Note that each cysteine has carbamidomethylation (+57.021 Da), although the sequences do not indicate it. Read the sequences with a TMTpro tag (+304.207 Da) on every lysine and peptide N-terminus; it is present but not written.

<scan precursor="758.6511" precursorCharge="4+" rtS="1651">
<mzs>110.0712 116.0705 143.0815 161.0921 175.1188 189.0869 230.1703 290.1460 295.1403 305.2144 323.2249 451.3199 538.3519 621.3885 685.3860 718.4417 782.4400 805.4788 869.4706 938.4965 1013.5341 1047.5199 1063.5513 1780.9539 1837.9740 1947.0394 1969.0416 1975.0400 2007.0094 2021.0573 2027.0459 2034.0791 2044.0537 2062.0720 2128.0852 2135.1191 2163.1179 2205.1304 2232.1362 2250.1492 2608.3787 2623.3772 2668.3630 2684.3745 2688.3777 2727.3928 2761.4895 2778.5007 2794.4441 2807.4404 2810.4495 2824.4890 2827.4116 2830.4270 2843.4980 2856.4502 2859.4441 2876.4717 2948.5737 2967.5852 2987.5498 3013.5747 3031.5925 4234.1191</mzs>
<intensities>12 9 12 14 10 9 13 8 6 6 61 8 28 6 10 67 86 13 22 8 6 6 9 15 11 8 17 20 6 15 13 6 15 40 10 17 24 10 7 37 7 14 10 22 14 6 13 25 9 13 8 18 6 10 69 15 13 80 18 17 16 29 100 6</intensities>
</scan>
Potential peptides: {"STPSQVTSAEEKDGHSPM(+15.99)SK": "high, 90%"}
Calculated monoisotopic mass: 3030.5750 Da
Error: +0.1 ppm
Cleavages seen: 9 of 19
Order not fixed by the main ion series: S1-V6, S8-D13
Fragment ions:
mz,ion
110.0712,immonium H
305.2144,intact tag
451.3199,y1
538.3519,y2
621.3885,y3-CH4SO
685.3860,y3
718.4417,y4-CH4SO
782.4400,y4
805.4788,y5-CH4SO
869.4706,y5
1013.5341,b14²⁺
1063.5513,y7
1969.0416,b13
2027.0459,y13
2128.0852,y14
2135.1191,a15
2163.1179,b15
2232.1362,b16-H2O
2250.1492,b16
3031.5925,p

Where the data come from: The origin of the sample is Rattus norvegicus. Sample details: material: hippocampus; time: young adult (8 weeks old at start); tmt mix: ethanol gavage and water gavage rats; fraction: 22. The sample was digested using trypsin. Data acquired on Q Exactive HF.